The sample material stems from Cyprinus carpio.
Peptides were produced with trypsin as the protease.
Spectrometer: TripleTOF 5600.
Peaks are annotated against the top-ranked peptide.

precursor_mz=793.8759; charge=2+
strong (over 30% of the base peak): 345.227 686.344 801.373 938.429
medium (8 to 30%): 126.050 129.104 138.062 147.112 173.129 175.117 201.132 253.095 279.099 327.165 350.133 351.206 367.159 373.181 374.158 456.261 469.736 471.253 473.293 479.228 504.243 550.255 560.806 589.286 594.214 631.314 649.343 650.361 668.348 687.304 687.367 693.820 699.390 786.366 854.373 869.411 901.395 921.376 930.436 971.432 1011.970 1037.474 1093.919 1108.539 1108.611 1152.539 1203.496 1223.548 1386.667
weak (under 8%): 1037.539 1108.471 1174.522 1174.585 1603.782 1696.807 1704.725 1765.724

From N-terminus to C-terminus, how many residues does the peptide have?
14 residues long.

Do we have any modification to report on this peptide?
None to report.

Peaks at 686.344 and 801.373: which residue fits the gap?
A difference of 115.029 is observed; it matches aspartate (D), residue mass 115.027.

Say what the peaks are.
175.117	y1 +R
345.227	y3 +VA
589.286	y5 +ED
686.344	y6 +P
801.373	y7 +D
938.429	y8 +H
1108.539	y10 +AV
1223.548	y11 +D
693.820	y12^2 +Y
550.255	b5
786.366	b7 +VH
901.395	b8 +D
668.348	y6-H2O
631.314	b6-H2O
173.129	a2
279.099	int YD
350.133	int YDA

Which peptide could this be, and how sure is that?
SIYDAVHDPEDVAR [high, 99%]

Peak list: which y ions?
y1, y3, y5, y6, y7, y8, y10, y11 and y12.